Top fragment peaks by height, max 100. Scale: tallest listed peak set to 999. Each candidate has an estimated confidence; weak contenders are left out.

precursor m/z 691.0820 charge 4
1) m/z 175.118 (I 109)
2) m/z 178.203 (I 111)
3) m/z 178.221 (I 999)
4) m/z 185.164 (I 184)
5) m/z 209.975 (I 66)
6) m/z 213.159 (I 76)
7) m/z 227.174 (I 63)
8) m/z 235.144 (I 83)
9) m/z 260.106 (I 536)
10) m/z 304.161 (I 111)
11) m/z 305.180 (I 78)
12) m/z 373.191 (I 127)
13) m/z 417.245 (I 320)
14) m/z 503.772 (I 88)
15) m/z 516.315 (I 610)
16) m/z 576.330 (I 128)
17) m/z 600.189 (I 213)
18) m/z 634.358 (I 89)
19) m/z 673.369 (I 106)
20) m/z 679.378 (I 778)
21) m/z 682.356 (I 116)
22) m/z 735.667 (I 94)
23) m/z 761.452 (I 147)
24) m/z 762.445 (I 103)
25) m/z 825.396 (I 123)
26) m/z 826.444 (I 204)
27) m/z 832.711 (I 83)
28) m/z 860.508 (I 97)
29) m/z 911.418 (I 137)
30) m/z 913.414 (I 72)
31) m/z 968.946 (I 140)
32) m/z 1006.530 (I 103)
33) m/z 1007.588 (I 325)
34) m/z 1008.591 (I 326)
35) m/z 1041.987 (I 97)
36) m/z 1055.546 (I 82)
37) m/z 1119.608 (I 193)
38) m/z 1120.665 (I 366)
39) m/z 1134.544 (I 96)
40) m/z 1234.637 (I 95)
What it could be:
1. IVK[+114.0429]ADEHVIDQGDDGDNFYVIER (99%)
Monoisotopic mass: 2760.2991 Da
Precursor mass error: -0.1 ppm
Explained intensity: 41%
Backbone bonds with an ion: 12 of 22
Species: Homo sapiens
Neutral mass: 2760.299 Da
Order not shown by the fragments: I1-V2, K3-V8, Q11-D14, G15-D16
Annotated peaks:
- y5, 679.38
- y4, 516.32
- y3, 417.25
- y6, 826.44
- b9, 1119.61
- a2, 185.16
- b16++, 911.42
- b14++, 825.40
- y2, 304.16
- y1, 175.12
- b8, 1006.53
- b18++, 1041.99
- b10, 1234.64
- b8++, 503.77
- b2, 213.16

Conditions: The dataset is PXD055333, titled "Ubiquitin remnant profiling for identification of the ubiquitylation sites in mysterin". The sample derives from Homo sapiens. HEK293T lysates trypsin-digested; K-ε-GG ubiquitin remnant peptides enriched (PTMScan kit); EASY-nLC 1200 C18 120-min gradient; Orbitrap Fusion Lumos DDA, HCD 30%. Recorded for this sample: strain: HEK293T; material: cells; genotype: mysterin wild type overexpression; extract: K-ε-GG ubiquitin remnant peptide enrichment. Proteolysis was carried out with trypsin. Precursors were fragmented using HCD; instrument: Orbitrap Fusion Lumos.